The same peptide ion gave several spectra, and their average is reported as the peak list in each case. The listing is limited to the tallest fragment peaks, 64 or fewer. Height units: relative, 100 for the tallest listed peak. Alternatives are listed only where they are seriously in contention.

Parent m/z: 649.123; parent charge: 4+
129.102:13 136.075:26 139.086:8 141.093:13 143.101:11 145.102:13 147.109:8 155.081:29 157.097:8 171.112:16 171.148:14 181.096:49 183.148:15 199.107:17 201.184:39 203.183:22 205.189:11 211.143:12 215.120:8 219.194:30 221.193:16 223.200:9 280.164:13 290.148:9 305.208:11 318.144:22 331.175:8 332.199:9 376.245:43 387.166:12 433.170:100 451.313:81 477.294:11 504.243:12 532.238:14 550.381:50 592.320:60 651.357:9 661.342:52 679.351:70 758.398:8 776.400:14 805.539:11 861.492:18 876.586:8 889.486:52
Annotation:
* 451.313 = y1+ +K[iTRAQ8plex]
* 550.381 = y2+ +V
* 805.539 = y5+ +GVV
* 376.245 = b1+ +[iTRAQ8plex]-A
* 477.294 = b2+ +T
* 592.320 = b3+ +D
* 679.351 = b4+ +S
* 776.400 = b5+ +P
* 889.486 = b6+ +L
* 661.342 = b4-H2O+
* 758.398 = b5-H2O+
* 651.357 = a4+
* 861.492 = a6+
* 129.102 = internal-GV-CO
* 155.081 = internal-PG
* 157.097 = internal-GV
* 171.112 = internal-VA
* 181.096 = internal-PT-H2O
* 183.148 = internal-PL-CO
* 199.107 = internal-PT
* 211.143 = internal-PL
* 318.144 = internal-PGY
* 433.170 = internal-PGYD
* 532.238 = internal-PGYDV
* 136.075 = imm(Y)
* 305.208 = cleaved tag
Ranked matches: {"[iTRAQ8plex]-ATDSPLPTVPGYDVAGVVVK[iTRAQ8plex]": 0.99}
PTMs: an iTRAQ 8-plex tag on the N-terminus and an iTRAQ 8-plex tag on K20
Molecular formula: C104[13C]14H193N27[15N]2O35
Monoisotopic mass: 2592.4624 Da
Share of listed intensity explained: 75%
Organism: Arabidopsis thaliana
Residues the ladder does not order: P7-A15, G16-V18

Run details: Species of origin: Arabidopsis thaliana. Fragmentation was done with HCD.